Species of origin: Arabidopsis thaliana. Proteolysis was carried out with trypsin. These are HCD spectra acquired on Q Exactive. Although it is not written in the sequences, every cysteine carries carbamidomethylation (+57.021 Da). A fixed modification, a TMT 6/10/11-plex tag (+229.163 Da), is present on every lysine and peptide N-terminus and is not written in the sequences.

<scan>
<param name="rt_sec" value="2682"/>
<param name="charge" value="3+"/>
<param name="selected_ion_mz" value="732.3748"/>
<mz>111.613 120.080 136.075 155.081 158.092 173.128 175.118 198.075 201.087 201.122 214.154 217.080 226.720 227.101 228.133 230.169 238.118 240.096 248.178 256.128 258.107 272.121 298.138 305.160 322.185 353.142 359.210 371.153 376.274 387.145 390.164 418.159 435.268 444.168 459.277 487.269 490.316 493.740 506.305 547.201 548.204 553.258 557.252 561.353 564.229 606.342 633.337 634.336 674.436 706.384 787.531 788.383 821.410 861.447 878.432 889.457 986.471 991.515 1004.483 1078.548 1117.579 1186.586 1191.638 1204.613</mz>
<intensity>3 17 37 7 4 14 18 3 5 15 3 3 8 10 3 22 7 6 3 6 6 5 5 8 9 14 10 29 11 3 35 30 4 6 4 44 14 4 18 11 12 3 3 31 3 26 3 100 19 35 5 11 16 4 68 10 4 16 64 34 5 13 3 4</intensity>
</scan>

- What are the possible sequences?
  1) EQFPGTDISLGDAEAIFR [confident]

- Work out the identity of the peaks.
  634.336 [b3]; 878.432 [y8]; 1004.483 [b7]; 487.269 [b2]; 706.384 [y6]; 1078.548 [y10]; 371.153 [int(PGTD)]; 606.342 [a3]; 230.169 [intact tag]; 506.305 [y4]; 175.118 [y1]; 120.080 [immonium F]; 821.410 [y7]; 991.515 [y9]; 201.122 [int(IS)]; 173.128 [int(IS-CO)]; 1186.586 [b9-H2O]; 359.210 [b1]; 889.457 [b6]; 322.185 [y2]; 305.160 [y2-NH3]; 155.081 [int(PG)]; 238.118 [int(PGT-H2O)]; 256.128 [int(PGT)]; 272.121 [int(AEA)]; 201.087 [int(AE)]; 435.268 [y3]; 459.277 [a2]; 158.092 [y1-NH3]; 986.471 [b7-H2O]; 387.145 [int(DAEA)]; 1191.638 [y11]; 217.080 [int(TD)]

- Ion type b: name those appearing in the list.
  b1, b2, b3, b6 and b7.

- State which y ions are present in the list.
  y1, y2, y3, y4, y6, y7, y8, y9, y10 and y11.

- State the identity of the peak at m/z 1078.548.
  m/z 1078.548 is labelled y10, which refers to the last 10 residues (SLGDAEAIFR), charge 1+.